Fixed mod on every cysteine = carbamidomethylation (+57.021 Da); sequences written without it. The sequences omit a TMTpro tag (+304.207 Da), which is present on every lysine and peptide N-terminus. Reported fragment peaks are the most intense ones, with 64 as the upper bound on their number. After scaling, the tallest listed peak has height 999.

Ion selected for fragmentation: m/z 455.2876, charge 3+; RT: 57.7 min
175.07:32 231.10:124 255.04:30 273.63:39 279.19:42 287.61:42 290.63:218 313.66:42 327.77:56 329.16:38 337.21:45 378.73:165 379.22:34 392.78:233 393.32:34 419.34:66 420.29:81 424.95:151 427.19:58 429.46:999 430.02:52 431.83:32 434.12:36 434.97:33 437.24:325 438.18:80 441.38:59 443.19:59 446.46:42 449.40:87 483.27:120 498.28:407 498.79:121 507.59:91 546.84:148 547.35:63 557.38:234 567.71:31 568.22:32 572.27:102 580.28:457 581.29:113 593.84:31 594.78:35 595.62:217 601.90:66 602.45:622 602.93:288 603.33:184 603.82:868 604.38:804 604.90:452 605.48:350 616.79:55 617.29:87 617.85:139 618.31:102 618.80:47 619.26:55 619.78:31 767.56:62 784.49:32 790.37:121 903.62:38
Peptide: RLPLPGGPPR [near certain]
Chemical formula: C56[13C]7H107N17[15N]2O14; Precursor mass error: -0.8 ppm; Bond coverage: 7 of 9; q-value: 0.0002; From protein: Ferredoxin reductase (KY5_2586c, A0A291Q848); Residues: 113-122; Observed mass: 1362.841 Da
Peaks accounted for: y_1 = 175.07 | b_1++ = 231.10 | y_6++ = 290.63 | b_4++ = 392.78 | b_5++ = 441.38 | p-H2O+++ = 449.40 | y_5 = 483.27 | b_7++ = 498.28 | b_8++ = 546.84 | b_2-NH3 = 557.38 | y_6 = 580.28 | y_6 isotope = 581.29 | b_9++ = 595.62 | b_4-NH3 = 767.56 | b_4 = 784.49 | y_8 = 790.37 | y_9 = 903.62

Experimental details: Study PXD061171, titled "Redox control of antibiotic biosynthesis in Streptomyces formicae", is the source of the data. The analysed material came from Streptomyces formicae. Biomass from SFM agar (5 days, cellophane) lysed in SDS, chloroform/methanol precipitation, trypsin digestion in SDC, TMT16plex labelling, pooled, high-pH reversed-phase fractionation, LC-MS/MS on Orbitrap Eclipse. The peptides result from digestion with trypsin. Acquired on Orbitrap Eclipse with CID. Fragment tolerance: 0.5 m/z.